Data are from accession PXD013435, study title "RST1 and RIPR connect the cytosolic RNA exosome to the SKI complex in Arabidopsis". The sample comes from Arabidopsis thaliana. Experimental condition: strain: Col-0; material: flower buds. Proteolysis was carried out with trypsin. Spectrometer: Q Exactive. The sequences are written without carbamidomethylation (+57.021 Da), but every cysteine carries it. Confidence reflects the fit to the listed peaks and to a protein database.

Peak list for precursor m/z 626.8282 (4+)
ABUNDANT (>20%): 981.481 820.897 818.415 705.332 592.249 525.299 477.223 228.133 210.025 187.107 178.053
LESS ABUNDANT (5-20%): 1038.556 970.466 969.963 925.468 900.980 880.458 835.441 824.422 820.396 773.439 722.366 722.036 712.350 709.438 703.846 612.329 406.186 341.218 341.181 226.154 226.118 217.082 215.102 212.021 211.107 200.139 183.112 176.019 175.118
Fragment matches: 175.118 (y1) | 200.139 (a2) | 211.107 (b2-17) | 217.082 (internal SE) | 226.154 (internal PK) | 228.133 (b2) | 341.181 (internal PKD) | 341.218 (b3) | 406.186 (y3) | 477.223 (y4) | 525.299 (internal PKDLA) | 592.249 (y5) | 703.846 (y12-17^2) | 705.332 (y6) | 712.350 (y12^2) | 818.415 (y7) | 820.396 (y14^2) | 820.897 (y14^2 isotope) | 969.963 (y17^2) | 970.466 (y17^2 isotope) | 981.481 (y8)
Likeliest peptide: LNIPKDLASEEANKYLIDACAR
Estimated confidence: 0.99
Calculated monoisotopic mass: 2503.2741 Da
Intensity explained: 66%
Measured neutral mass: 2503.284 Da
Residues whose order the peaks leave open: L1-N2, P4-K5, D6-A8, S9-E10, E11-K14, C20-A21